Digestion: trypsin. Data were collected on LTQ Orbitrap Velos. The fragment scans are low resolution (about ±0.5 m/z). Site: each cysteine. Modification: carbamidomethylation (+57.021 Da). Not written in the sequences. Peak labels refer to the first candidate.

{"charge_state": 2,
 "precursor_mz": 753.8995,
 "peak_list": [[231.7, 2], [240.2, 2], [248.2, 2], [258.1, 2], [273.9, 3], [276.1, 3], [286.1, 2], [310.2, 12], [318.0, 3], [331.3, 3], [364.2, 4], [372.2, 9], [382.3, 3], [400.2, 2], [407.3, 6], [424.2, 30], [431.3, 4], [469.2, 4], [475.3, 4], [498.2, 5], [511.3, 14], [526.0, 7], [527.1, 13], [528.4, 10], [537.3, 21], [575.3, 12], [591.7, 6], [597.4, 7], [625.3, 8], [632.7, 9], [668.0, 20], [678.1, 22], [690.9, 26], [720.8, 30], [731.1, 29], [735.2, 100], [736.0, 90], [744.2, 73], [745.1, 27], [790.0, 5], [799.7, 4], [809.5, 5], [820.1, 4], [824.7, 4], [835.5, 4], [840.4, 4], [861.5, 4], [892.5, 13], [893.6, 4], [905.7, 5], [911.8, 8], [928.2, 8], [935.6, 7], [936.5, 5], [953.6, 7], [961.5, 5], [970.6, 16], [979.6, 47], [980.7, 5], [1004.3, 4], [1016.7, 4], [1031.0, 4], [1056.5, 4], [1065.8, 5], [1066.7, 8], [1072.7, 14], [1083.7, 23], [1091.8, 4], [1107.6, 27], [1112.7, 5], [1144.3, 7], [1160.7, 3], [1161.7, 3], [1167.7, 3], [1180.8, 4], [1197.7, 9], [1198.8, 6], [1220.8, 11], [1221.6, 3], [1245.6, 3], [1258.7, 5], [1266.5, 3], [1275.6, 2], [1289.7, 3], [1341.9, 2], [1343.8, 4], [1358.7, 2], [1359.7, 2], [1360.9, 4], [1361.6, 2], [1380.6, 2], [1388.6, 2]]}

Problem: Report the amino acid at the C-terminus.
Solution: Lysine, written K.

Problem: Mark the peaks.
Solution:
310.2: y2 +YK
424.2: y3 +N
537.3: y4 +I
892.5: y7 +NQI
979.6: y8 +S
1107.6: y9 +Q
1220.8: y10 +L
668.0: y11²⁺ +N
400.2: b4
528.4: b5 +Q
970.6: b9
1083.7: b10 +I
1197.7: b11 +N
407.3: y3-NH3
961.5: y8-H2O
382.3: b4-H2O
511.3: b5-NH3
597.4: b6-H2O
840.4: b8-NH3
953.6: b9-NH3
1066.7: b10-NH3
1343.8: b12-NH3
372.2: a4
893.6: y7 iso1
980.7: y8 iso1
1198.8: b11 iso1
1221.6: y10 iso1

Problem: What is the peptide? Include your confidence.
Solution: TANLQSNQIINYK (high, 99%)